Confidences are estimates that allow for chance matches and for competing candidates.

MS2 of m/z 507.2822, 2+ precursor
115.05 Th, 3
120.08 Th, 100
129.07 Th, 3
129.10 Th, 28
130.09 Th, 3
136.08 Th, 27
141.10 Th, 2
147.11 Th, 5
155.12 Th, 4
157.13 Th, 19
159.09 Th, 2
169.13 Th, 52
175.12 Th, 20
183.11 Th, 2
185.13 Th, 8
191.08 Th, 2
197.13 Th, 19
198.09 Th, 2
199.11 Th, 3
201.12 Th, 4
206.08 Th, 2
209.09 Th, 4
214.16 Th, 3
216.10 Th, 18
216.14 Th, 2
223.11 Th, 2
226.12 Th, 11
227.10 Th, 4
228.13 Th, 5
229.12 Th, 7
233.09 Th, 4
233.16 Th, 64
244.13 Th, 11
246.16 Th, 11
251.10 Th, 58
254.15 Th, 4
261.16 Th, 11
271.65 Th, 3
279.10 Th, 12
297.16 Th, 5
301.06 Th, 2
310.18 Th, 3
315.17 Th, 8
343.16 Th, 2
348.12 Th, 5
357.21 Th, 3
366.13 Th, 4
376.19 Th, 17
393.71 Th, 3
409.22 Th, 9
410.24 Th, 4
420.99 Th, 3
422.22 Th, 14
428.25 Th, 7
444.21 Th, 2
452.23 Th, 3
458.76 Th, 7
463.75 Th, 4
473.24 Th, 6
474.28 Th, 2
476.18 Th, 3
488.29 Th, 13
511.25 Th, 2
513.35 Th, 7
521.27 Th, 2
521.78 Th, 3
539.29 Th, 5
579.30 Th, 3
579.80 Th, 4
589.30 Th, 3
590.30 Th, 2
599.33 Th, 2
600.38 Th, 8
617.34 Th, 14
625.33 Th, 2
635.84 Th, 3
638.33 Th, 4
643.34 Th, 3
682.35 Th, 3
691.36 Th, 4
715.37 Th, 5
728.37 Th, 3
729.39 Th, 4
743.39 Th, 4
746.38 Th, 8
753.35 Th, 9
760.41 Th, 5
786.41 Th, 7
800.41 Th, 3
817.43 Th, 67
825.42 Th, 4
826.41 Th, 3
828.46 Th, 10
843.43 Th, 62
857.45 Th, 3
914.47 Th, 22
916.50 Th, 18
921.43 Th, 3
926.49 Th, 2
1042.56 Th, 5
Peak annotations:
- 175.12: y1
- 513.35: y4
- 600.38: y5
- 760.41: y6
- 817.43: y7
- 409.22: y7 2+
- 916.50: y8
- 458.76: y8 2+
- 197.13: b2
- 254.15: b3
- 743.39: y6-NH3
- 800.41: y7-NH3
- 169.13: a2
What it could be:
- PVGC[Carbamidomethyl]SPLKR | 99%
PTMs: carbamidomethylation on C4
Mass error: +1.0 ppm
Explained intensity: 23%
Peptide ends: one end was not made by the enzyme

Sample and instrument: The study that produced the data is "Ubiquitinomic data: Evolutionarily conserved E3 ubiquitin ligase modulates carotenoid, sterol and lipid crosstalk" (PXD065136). The sample was sourced from Phaffia rhodozyma. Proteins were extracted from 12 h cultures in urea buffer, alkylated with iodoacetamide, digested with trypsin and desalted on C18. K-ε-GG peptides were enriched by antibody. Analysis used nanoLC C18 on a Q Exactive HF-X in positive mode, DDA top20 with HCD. Recorded for this sample: strain: CBS 6938; genotype: wild type; material: cells; time: 12 h culture; extract: K-ε-GG ubiquitin remnant peptide enrichment. Enzymatic digestion was performed using trypsin. Precursors were fragmented using HCD; instrument: Q Exactive HF-X.